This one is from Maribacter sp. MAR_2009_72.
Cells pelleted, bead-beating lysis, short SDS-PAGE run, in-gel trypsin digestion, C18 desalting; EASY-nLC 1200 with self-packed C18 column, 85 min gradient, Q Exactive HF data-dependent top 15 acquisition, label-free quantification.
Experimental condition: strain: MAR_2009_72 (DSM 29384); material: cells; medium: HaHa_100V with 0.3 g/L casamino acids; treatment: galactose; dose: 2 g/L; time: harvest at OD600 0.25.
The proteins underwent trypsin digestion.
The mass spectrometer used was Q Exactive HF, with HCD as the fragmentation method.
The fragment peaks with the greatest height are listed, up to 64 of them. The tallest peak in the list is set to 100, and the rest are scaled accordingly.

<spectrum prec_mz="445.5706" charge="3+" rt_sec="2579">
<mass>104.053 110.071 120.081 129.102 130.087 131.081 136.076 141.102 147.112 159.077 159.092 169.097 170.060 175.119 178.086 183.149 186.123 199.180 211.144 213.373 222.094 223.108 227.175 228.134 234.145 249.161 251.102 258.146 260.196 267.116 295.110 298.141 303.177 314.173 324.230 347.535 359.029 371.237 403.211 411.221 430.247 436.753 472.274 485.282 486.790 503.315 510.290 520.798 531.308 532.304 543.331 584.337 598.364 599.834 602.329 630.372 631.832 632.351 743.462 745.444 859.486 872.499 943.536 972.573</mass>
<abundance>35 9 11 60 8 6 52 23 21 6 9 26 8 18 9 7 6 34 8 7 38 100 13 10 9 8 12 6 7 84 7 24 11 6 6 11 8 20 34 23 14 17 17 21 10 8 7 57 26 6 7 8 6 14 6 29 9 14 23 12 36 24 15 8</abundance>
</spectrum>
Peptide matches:
* MYPAELVKPMR	99%
PTMs: none; Mass error: +1.0 ppm; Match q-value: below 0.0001; Measured neutral mass: 1333.690 Da
Matched peaks: {"y1 +R": 175.119, "y3 +PM": 403.211, "y4 +K": 531.308, "y5 +V": 630.372, "y6 +L": 743.462, "y7 +E": 872.499, "y7 2+": 436.753, "y8 +A": 943.536, "y8 2+": 472.274, "y9 2+ +P": 520.798, "y9 3+": 347.535, "y10 2+ +Y": 602.329, "b2 +MY": 295.110, "a2": 267.116, "PAE internal": 298.141, "PAEL internal": 411.221, "PAELV internal": 510.290, "imm(M)": 104.053, "imm(Y)": 136.076}